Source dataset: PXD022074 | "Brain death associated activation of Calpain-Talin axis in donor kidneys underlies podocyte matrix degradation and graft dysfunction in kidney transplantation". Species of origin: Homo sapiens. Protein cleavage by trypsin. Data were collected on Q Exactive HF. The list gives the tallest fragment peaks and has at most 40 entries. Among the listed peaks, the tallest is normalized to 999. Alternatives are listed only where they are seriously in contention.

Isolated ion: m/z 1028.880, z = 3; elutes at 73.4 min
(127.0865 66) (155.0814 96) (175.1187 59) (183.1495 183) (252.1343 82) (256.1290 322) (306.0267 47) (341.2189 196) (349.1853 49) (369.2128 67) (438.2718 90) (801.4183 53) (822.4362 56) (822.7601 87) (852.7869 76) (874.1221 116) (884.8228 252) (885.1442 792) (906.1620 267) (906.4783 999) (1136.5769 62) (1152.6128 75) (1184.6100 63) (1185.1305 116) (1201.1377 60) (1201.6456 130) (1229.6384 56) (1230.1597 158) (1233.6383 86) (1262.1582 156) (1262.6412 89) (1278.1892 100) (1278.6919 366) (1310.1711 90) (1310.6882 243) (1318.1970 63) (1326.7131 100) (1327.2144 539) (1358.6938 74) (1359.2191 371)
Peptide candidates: {"TGPLPPGPPPEIVIYQELRM(ox)EAFVVYR": "low, 60%", "anything else": "low, 40%"}
Observed mass: 3083.618 Da
Peak annotations:
ion	m/z
y1	175.12
y19 2+	1184.61
y22 2+	1310.17
y23 2+	1358.69
b3	256.13
b4	369.21
b22 2+	1201.65
y22-CH4SO 2+	1278.19
y23-CH4SO 2+	1326.71
a4	341.22